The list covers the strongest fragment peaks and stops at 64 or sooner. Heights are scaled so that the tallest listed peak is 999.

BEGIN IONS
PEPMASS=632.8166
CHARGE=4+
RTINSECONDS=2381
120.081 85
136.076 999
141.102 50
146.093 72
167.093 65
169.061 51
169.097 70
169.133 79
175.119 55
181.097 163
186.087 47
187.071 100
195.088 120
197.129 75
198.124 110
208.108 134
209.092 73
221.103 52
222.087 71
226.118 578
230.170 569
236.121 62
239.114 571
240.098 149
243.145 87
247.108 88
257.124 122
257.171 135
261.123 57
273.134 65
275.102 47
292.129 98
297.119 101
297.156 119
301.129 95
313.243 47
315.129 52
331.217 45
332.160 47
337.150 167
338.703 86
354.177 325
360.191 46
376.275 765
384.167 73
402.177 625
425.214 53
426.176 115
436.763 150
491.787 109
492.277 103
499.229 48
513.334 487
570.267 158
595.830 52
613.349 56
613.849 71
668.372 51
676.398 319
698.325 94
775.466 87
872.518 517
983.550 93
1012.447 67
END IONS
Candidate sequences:
1. THYPAQQGEYQPQQPVYHK(+229.16) [99%]
Calculated monoisotopic mass: 2527.2447 Da
Cleavages seen: 12 of 18
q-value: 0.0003
Protein: BAG family molecular chaperone regulator 3 (Bag3, Q9JLV1)
Neutral mass: 2527.237 Da
Residues whose order the peaks leave open: T1-H2, Q7-E9, Y10-Q11, P12-Q14
Matched peaks: y(1) 376.275, y(2) 513.334, y(2)(2+) 257.171, y(3) 676.398, y(3)(2+) 338.703, y(4) 775.466, y(5) 872.518, y(5)(2+) 436.763, y(8)(2+) 613.349, b(2) 239.114, b(3) 402.177, b(4) 499.229, b(5) 570.267, b(6) 698.325, b(9) 1012.447, y(6)-17 983.550, y(6)-17(2+) 492.277, b(2)-18 221.103, b(3)-18 384.167, internal PA-28 141.102, internal GE-18 169.061, internal PA 169.097, internal PV-28 169.133, internal QG 186.087, internal GE 187.071, internal PV 197.129, internal QP-28 198.124, internal QP 226.118, internal QQ 257.124, internal YP 261.123, internal HY-28 273.134, internal YQ 292.129, internal QGE-18 297.119, internal PAQ 297.156, internal HY 301.129, internal QGE 315.129, internal YPA 332.160, internal QPQ 354.177, internal PVY 360.191, internal PAQQ 425.214, immonium Y 136.076, intact tag 230.170, y(8)(2+) iso1 613.849

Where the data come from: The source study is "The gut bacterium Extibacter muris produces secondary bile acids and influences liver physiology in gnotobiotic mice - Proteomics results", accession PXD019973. Species: Mus musculus. Experimental condition: material: liver. For digestion, trypsin was used. The peptides were measured on Q Exactive HF.